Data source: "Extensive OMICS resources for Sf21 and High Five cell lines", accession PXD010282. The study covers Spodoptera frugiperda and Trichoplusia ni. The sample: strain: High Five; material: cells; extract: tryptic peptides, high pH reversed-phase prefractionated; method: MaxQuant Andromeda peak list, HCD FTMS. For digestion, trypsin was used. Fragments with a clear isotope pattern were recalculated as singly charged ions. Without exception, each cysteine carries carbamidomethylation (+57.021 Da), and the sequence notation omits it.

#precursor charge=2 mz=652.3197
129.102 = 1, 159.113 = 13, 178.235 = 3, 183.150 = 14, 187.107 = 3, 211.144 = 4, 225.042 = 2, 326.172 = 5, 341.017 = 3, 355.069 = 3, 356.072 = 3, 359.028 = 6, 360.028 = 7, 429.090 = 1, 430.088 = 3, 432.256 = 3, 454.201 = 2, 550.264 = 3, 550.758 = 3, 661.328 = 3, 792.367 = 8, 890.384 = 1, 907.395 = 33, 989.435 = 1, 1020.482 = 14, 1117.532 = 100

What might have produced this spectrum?
SVPIDMNDREK 0.99

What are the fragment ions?
y1-H2O 129.102
a2 159.113
internal PI-CO 183.150
b2 187.107
internal PI 211.144
internal PID 326.172
y3 432.256
y7(2+) 454.201
y9-H2O(2+) 550.264
y9-NH3(2+) 550.758
y5 661.328
y6 792.367
y7 907.395
y8 1020.482
y9 1117.532

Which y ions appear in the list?
y3, y5, y6, y7, y8 and y9.

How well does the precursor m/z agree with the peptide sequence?
Calculated m/z 652.3192 implies an error of +0.8 ppm.

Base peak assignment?
m/z: 1117.532 | Ion: y9 | Description: the last 9 residues (PIDMNDREK), charge 1+